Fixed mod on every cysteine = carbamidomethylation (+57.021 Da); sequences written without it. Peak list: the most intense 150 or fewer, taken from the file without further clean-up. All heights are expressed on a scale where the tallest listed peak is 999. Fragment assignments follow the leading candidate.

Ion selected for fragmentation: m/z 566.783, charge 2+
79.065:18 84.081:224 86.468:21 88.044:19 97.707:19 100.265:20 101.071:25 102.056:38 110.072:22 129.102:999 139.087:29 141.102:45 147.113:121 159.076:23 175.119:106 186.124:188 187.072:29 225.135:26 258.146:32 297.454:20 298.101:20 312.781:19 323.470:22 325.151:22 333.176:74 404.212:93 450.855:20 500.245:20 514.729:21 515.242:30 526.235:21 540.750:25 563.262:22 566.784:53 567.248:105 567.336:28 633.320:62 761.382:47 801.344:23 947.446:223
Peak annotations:
y1 +K: 147.113
y3 +GE: 333.176
y4 +A: 404.212
y6 +TQ: 633.320
y7 +Q: 761.382
y9 +GE: 947.446
b2 +GK: 186.124
b5 +GEQ: 500.245
y1-H2O: 129.102
y2-H2O: 258.146
y5-NH3: 515.242
b3-H2O: 225.135
precursor++: 566.784
imm K-NH3: 84.081
imm Q: 101.071
imm E: 102.056
Peptide matches:
1. GKGEQTQAGEK 99%
Modifications: none
Backbone bonds with an ion: 6 of 10
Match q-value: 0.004
Measured neutral mass: 1131.551 Da

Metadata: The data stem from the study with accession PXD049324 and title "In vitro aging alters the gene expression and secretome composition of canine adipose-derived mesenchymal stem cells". The sample was obtained from Canis lupus familiaris. Sample conditions: strain: adipose-derived mesenchymal stem cells; material: secretome (conditioned culture medium); health: healthy donor; medium: serum-free DMEM low glucose, 48 h; extract: TCA/deoxycholate protein precipitation, trypsin digest. Protease: trypsin. The instrument used was Q Exactive Plus.